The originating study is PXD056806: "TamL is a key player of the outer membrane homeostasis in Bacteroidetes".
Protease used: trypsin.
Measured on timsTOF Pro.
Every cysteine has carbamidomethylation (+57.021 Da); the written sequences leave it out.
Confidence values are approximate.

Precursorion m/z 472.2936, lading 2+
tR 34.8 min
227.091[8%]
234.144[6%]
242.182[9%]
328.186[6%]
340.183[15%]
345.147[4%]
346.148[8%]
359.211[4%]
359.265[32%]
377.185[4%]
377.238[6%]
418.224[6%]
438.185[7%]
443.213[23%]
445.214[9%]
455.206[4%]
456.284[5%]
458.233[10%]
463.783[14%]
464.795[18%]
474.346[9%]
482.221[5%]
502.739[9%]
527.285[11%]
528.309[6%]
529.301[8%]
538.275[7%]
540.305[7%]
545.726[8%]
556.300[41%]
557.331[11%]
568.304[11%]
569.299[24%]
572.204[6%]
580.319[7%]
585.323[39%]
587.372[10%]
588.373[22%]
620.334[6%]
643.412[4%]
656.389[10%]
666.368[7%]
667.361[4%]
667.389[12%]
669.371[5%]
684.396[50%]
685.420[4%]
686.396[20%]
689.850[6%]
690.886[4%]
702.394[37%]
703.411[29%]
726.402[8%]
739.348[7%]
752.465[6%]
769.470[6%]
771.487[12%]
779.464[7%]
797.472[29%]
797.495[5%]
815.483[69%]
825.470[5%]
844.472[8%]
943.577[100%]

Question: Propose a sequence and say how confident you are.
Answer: KLDDIVIK (confidence 99%)

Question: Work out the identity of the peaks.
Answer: 359.27 y(3), 587.37 y(5), 702.39 y(6), 815.48 y(7), 242.18 b(2), 585.32 b(5), 684.40 b(6), 797.47 b(7), 340.18 b(3)-NH3, 455.21 b(4)-NH3, 568.30 b(5)-NH3, 666.37 b(6)-H2O, 667.36 b(6)-NH3, 779.46 b(7)-H2O, 656.39 a(6), 463.78 prec-NH3^2+, 943.58 prec, 328.19 int(DIV), 443.21 int(DDIV)

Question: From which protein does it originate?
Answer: Nucleotide-binding universal stress protein, UspA family (SAMN05444388_12132, A0A1M5VZE2), residues 82 to 89 (other genes whose proteins hold it: 1).

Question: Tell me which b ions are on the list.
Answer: b2, b5, b6 and b7.

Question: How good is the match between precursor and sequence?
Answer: From the calculated m/z, 472.2948, an error of -2.5 ppm follows.

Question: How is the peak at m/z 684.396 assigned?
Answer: The peak at m/z 684.396 is the ion b(6), which here means the first 6 residues (KLDDIV), charge 1+.